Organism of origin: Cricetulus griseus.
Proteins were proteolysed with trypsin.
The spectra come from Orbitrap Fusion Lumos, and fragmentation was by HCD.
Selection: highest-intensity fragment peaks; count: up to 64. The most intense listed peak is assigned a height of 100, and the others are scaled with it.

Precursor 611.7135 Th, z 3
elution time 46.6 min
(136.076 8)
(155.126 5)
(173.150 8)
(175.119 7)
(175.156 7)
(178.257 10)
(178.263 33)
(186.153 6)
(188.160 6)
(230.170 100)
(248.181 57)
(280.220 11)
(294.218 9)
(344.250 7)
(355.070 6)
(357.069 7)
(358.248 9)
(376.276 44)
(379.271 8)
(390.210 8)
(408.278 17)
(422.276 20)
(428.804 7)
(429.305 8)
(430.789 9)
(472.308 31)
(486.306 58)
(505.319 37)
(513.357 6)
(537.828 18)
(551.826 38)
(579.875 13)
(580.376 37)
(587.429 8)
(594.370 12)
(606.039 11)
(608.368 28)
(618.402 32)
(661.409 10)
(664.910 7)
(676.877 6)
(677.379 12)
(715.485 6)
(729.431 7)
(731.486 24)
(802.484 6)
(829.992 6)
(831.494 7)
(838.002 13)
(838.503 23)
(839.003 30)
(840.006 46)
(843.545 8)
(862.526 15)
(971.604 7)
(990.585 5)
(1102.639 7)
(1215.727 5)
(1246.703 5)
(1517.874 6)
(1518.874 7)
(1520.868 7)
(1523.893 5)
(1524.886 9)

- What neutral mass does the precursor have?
  The m/z less the proton mass (1.00728), all multiplied by 3, is 1832.119 Da.

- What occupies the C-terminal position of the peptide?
  Lysine, K.

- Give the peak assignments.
  376.276 y1 +K(tmt), 505.319 y2 +E, 618.402 y3 +L, 731.486 y4 +L, 862.526 y5 +M, 990.585 y6 +Q, 1246.703 y8 +QQ, 587.429 b1 +(tmt)-K(tmt), 294.218 b1++, 715.485 b2 +Q, 358.248 b2++, 843.545 b3 +Q, 422.276 b3++, 971.604 b4 +Q, 486.306 b4++, 1102.639 b5 +M, 551.826 b5++, 1215.727 b6 +L, 608.368 b6++, 664.910 b7++ +L, 729.431 b8++ +E, 606.039 p-NH3+++, 230.170 whole tag

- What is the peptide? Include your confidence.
  (tmt)-K(tmt)QQQMLLEK(tmt), very high

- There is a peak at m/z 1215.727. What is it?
  mz=1215.727; ion=b6; description=the first 6 residues (KQQQML), charge 1+

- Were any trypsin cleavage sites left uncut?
  Missed sites: 1, after K1.

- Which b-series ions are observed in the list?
  b1, b2, b3, b4, b5, b6, b7 and b8.